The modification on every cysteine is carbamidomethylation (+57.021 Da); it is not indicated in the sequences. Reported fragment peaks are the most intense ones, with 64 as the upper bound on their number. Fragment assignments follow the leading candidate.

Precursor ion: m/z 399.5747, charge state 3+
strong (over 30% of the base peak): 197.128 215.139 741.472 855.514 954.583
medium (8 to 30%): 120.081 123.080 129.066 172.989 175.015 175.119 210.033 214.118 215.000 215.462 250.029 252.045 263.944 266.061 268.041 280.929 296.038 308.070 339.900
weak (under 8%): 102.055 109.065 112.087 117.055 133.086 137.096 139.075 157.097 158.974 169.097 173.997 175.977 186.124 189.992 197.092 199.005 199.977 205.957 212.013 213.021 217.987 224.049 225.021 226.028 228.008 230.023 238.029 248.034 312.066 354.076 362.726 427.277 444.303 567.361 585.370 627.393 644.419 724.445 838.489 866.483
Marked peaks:
ion	m/z
y1 +R	175.119
y3 +IR	444.303
y5 +SI	644.419
y6 +P	741.472
y7 +N	855.514
y8 +V	954.583
y3-NH3	427.277
y5-NH3	627.393
y6-NH3	724.445
y6-NH3++	362.726
y7-NH3	838.489
a1	102.055
a2	215.139
int(VN-CO)	186.124
int(VN)	214.118
int(PSIIR)	567.361
R-NH3 immonium	112.087
ID: EIVNPSIIRR, 99%
Mods: none
Molecular formula: C52H93N17O15
Monoisotopic mass: 1195.7037 Da
Precursor error: -1.2 ppm
Cleavages seen: 6 of 9
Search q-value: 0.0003
Protein match: Carboxysome shell protein CcmK1 (ccmK1, P72760)
Precursor neutral mass: 1195.702 Da

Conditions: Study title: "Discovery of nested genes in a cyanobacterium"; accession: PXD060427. The sample was obtained from Synechocystis sp. PCC 6803. Conditions of this sample: strain: PCC 6803; material: cells; genotype: wild type with plasmid pVZ322S expressing Slr1079-3xFLAG; treatment: bait: Slr1079-3xFLAG; time: 24 h after rhamnose induction; medium: CD medium (high-density cultivation); extract: anti-FLAG co-immunoprecipitation eluate. Protease for the digest: trypsin. For these measurements the instrument was Q Exactive HF. The software merged each recognised isotope cluster into one peak at charge 1.